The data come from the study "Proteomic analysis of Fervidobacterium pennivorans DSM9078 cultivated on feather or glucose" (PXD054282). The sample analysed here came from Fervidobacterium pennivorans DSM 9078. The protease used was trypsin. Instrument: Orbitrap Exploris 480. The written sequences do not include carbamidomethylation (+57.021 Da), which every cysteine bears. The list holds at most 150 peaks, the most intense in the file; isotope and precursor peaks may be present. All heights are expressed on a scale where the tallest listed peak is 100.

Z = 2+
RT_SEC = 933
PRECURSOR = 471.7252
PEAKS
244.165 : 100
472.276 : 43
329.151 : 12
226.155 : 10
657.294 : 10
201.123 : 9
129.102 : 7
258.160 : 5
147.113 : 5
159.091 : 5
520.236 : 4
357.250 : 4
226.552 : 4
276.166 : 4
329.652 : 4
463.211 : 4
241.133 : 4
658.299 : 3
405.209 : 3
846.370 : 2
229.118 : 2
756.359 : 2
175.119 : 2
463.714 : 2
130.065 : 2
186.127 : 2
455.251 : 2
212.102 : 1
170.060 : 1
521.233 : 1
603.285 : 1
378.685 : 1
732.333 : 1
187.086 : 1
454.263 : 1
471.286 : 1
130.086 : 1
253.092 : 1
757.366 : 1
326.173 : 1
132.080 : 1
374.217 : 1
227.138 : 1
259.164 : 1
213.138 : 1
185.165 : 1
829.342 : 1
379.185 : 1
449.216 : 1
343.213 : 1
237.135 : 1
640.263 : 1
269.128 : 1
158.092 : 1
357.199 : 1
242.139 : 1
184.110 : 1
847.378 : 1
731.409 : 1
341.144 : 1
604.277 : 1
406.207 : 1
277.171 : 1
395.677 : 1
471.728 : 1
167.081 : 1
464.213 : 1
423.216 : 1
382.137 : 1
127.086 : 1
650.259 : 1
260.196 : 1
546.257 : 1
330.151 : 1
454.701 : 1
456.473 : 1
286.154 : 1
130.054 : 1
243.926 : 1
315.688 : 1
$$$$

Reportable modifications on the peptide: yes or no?
No modifications to list.

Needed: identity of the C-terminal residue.
Arginine, i.e. R.

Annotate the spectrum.
158.09 is y1-NH3; 159.09 is imm(W); 175.12 is y1; 258.16 is a2; 259.16 is a2 isotope; 276.17 is y2; 277.17 is y2 isotope; 286.15 is b2; 329.15 is y5++; 329.65 is y5++ isotope; 330.15 is y5++ 2nd isotope; 378.69 is y6++; 379.19 is y6++ isotope; 382.14 is int HDE; 405.21 is y3; 423.22 is b3; 463.21 is precursor-NH3++; 463.71 is precursor-NH3++ isotope; 464.21 is precursor-NH3++ 2nd isotope; 520.24 is y4; 640.26 is y5-NH3; 657.29 is y5; 658.30 is y5 isotope; 756.36 is y6; 757.37 is y6 isotope

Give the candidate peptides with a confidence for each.
WVHDETR - 99%

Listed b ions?
b2 and b3.

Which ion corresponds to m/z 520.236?
m/z 520.236 is assigned as y4, that is, the last 4 residues (DETR), charge 1+.